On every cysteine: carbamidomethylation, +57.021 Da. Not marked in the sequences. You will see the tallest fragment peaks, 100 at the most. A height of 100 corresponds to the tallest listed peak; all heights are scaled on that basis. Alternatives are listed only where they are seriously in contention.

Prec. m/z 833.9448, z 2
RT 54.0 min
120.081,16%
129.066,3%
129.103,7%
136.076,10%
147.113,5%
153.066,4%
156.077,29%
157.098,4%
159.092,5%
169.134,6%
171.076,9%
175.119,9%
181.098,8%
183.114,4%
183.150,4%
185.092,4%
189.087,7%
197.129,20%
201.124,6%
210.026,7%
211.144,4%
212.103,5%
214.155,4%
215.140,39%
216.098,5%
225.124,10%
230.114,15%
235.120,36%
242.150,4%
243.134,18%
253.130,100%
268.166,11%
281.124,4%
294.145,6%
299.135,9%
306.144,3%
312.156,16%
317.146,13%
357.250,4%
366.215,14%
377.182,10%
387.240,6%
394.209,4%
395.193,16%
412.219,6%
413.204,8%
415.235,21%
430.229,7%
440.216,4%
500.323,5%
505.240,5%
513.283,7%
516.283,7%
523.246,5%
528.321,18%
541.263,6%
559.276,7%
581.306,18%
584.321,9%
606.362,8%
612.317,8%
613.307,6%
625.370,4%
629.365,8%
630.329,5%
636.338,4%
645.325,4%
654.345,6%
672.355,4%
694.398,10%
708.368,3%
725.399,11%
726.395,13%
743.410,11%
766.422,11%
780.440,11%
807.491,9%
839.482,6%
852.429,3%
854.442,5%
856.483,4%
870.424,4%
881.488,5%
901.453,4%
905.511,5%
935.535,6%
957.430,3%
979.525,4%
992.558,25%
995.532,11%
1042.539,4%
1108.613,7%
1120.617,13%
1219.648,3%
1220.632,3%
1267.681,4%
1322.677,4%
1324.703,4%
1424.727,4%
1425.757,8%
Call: EISTQLNTPVAFIPH (confidence 0.99)
Formula: C76H119N19O23
Monoisotopic mass: 1665.8726 Da
Precursor error: +1.5 ppm
Explained intensity: 49%
Bond coverage: 10 of 14
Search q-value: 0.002
From protein: Semialdehyde dehydrogenase NAD-binding domain-containing protein (FUG_LOCUS89257, A0A2H3H9Z3)
Position in protein: 270-284
Neutral mass: 1665.875 Da
Termini: one end was not made by the enzyme
Peak annotations: 253.130 [y2] | 215.140 [a2] | 235.120 [y2-H2O] | 156.077 [y1] | 415.235 [int(PVAF)] | 243.134 [b2] | 528.321 [int(PVAFI)] | 120.081 [Imm-F] | 312.156 [b3-H2O] | 366.215 [y3] | 317.146 [int(STQ)] | 780.440 [y7] | 268.166 [int(PVA)] | 995.532 [y9] | 225.124 [b2-H2O] | 299.135 [int(STQ-H2O)] | 584.321 [y5] | 413.204 [b4-H2O] | 1108.613 [y10] | 513.283 [y4] | 430.229 [int(ISTQ)] | 559.276 [b5] | 412.219 [int(NTPV)] | 541.263 [b5-H2O] | 654.345 [b6-H2O] | 881.488 [y8] | 625.370 [int(PVAFIP)] | 870.424 [b8-NH3] | 672.355 [b6] | 1219.648 [y11-NH3]

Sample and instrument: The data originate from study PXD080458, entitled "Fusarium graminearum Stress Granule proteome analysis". Sample: Fusarium graminearum. The protein sample was treated with trypsin for digestion. MS instrument: Q Exactive.